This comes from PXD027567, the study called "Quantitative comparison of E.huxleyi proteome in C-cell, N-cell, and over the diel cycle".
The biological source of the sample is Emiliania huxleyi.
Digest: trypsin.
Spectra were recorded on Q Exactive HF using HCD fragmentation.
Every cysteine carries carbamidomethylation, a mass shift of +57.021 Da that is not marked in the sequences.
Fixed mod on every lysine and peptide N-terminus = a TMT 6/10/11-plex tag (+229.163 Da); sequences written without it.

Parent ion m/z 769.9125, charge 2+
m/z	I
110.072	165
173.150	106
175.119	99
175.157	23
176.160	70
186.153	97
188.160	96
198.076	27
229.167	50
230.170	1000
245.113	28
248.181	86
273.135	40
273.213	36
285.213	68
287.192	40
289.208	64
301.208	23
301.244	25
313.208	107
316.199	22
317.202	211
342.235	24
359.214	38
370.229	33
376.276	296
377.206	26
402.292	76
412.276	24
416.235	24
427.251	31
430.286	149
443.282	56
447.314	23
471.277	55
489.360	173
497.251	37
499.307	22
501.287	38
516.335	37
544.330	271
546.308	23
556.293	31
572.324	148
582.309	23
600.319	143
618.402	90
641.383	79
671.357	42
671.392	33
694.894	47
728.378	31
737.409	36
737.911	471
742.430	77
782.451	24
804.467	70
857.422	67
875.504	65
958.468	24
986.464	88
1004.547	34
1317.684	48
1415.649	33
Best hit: M(+15.99)GTEAGEELK, 90%
Modified residues: oxidation on M1 | From protein: hydroxymethylbilane synthase (EMIHUDRAFT_423968, R1D641) | Precursor neutral mass: 1537.810 Da
Explained peaks:
- 230.170: tag ion
- 370.229: b2-CH4SO
- 376.276: y1
- 377.206: b1
- 471.277: b3-CH4SO
- 489.360: y2
- 600.319: b4-CH4SO
- 618.402: y3
- 671.357: b5-CH4SO
- 728.378: b6-CH4SO
- 737.911: precursor-CH4SO++
- 804.467: y5
- 857.422: b7-CH4SO
- 875.504: y6
- 986.464: b8-CH4SO
- 1004.547: y7